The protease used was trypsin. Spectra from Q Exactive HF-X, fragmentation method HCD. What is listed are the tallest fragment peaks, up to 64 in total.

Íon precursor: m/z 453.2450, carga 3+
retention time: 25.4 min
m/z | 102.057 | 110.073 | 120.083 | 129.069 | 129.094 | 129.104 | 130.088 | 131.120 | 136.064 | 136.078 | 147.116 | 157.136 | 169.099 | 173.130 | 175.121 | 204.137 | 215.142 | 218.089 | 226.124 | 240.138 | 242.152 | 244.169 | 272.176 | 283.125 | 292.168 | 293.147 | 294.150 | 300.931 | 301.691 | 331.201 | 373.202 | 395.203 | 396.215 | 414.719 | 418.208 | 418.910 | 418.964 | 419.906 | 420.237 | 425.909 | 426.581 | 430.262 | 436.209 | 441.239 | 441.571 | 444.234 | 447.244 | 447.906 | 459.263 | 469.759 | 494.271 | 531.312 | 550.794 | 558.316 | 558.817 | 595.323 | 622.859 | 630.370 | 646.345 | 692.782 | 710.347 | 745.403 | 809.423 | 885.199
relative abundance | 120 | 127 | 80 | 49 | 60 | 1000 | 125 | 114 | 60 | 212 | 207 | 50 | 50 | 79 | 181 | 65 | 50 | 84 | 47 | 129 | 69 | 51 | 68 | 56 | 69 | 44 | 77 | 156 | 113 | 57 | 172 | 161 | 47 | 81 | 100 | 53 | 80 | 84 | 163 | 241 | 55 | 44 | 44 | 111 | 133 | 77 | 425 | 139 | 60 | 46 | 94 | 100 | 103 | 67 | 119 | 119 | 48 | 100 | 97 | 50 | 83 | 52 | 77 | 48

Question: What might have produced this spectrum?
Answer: EKYKVDTVTM[Oxidation]K
Reliability: 99%

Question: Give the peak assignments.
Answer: 102.057 is a1, 129.104 is y1-H2O, 130.088 is y1-NH3, 136.078 is Imm-Y, 147.116 is y1, 240.138 is b2-H2O, 294.150 is y2, 331.201 is y3-CH4SO, 373.202 is b6-H2O++, 395.203 is y3, 396.215 is y7-H2O++, 447.244 is p-H2O+++, 494.271 is y4, 550.794 is y9++, 595.323 is y5, 630.370 is b5-H2O, 710.347 is y6, 745.403 is b6-H2O, 809.423 is y7